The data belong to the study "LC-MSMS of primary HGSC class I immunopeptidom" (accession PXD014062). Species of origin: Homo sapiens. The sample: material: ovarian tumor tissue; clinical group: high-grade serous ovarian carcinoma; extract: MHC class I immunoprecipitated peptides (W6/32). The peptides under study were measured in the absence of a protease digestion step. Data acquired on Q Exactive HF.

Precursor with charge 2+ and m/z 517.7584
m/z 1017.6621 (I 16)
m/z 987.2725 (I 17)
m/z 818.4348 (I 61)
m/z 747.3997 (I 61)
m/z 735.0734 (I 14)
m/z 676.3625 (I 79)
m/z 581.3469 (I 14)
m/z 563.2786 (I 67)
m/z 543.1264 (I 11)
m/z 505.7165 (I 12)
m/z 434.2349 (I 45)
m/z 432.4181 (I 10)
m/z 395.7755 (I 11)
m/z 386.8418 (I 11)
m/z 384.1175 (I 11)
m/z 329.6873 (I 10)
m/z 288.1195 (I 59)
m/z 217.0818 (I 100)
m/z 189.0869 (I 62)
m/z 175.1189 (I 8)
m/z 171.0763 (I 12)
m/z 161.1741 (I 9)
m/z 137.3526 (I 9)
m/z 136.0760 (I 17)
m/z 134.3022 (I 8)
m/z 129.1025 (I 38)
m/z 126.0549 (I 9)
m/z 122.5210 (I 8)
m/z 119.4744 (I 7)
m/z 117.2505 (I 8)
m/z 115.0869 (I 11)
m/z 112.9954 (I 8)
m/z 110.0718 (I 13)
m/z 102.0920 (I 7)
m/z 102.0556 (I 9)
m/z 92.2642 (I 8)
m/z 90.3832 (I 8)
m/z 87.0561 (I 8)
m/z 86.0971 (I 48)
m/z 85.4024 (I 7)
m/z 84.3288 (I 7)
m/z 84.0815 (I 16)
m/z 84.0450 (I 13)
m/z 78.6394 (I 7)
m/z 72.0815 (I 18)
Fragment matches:
mz,ion
84.05,immonium E-H2O
86.10,immonium L/I
102.06,immonium E
175.12,y1
189.09,a2
217.08,b2
288.12,b3
434.23,y4
563.28,y5
676.36,y6
747.40,y7
818.43,y8
Peptide: SEAAIEASTR
P(correct): 99%
Could also be: -
Elemental formula: C41H71N13O18
Precursor mass error: -1.7 ppm
Intensity explained: 62%
Cleavages seen: 6 of 9
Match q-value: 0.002
Protein match: Alcohol dehydrogenase 1 (ADH1, P00330)
Protein positions: 249-258
Protein's organism: Saccharomyces cerevisiae
Neutral mass: 1033.502 Da